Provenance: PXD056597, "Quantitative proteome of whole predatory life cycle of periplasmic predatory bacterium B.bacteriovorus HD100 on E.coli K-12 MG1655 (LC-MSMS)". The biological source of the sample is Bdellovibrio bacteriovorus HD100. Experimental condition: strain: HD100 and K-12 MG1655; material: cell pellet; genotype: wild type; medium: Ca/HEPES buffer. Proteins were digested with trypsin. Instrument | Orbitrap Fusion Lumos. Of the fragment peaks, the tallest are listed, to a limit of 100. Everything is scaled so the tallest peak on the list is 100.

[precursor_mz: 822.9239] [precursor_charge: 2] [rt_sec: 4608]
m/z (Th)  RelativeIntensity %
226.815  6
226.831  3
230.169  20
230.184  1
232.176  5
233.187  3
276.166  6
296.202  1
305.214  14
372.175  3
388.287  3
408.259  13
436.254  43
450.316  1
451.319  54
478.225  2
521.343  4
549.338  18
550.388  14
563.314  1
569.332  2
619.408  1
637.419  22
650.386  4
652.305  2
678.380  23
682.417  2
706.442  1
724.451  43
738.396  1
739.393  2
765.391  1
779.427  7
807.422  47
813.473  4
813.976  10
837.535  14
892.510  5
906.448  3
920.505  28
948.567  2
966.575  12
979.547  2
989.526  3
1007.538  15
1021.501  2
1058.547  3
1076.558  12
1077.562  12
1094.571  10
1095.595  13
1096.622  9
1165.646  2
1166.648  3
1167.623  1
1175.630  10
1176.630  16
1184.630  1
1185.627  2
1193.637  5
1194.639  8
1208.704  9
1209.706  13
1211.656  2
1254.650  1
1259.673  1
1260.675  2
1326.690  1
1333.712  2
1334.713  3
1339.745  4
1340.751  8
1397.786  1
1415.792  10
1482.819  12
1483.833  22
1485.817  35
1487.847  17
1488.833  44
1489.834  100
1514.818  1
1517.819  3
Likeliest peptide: [TMTpro]-TFADLLSDSDTR
Probability correct: 90%
Elemental formula: C64[13C]7H114N16[15N]2O26
Matched intensity: 3%
Organism: Bdellovibrio bacteriovorus
Observed mass: 1643.833 Da
Assigned peaks: 276.166 (y2), 305.214 (cleaved tag), 478.225 (y4), 739.393 (b4), 906.448 (y8), 1167.623 (b8), 1254.650 (b9)
Probable co-eluting peptide: [TMTpro]-MLEEISSVK[TMTpro], charge 2, m/z 822.48; its peaks: 451.319 (y1), 549.338 (b2), 550.388 (y2), 637.419 (y3), 678.380 (b3), 724.451 (y4), 807.422 (b4), 837.535 (y5), 920.505 (b5), 966.575 (y6), 1007.538 (b6), 1094.571 (b7), 1193.637 (b8), 1208.704 (y8)